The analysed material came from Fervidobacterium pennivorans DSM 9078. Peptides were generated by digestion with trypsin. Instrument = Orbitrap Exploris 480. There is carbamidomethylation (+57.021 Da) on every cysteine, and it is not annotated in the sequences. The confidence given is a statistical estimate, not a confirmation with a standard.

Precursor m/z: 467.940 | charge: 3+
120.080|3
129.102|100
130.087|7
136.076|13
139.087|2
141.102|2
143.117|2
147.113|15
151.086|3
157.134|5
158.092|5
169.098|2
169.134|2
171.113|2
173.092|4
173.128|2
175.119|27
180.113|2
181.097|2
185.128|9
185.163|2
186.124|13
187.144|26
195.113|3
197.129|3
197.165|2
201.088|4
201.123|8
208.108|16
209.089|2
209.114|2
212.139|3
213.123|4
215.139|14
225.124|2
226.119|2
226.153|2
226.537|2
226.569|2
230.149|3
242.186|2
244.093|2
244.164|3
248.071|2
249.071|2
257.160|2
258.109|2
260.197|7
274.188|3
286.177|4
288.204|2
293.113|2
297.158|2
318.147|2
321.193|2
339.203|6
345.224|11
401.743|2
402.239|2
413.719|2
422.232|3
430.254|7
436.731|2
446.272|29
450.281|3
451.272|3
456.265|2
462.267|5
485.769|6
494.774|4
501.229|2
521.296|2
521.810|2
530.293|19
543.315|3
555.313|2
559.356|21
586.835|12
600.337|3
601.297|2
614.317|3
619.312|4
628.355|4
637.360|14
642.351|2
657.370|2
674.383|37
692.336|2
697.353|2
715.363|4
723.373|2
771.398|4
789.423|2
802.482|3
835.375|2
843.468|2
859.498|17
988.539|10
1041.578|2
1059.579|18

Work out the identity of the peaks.
175.12 y1+
274.19 y2+
345.22 y3+
446.27 y4+
559.36 y5+
674.38 y6+
802.48 y7+
401.74 y7++
859.50 y8+
430.25 y8++
988.54 y9+
494.77 y9++
1059.58 y10+
530.29 y10++
586.84 y11++
637.36 y12++
230.15 b2+
543.32 b5+
600.34 b6+
422.23 b8++
158.09 y1-NH3+
257.16 y2-NH3+
485.77 y9-H2O++
1041.58 y10-H2O+
628.36 y12-H2O++
212.14 b2-H2O+
213.12 b2-NH3+
413.72 b8-NH3++
462.27 prec-NH3+++
143.12 internal-AV-CO
157.13 internal-IA-CO
171.11 internal-AV
173.09 internal-TA
185.13 internal-IA
186.12 internal-GK
187.14 internal-TI-CO
197.13 internal-TI-H2O
201.09 internal-AE
215.14 internal-TI
258.11 internal-AEG
286.18 internal-TIA

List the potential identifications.
KTIAEGKDLTAVR [confident, 99%]

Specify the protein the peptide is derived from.
DNA mismatch repair protein MutL (Ferpe_1971, H9UES6), residues 364 to 376.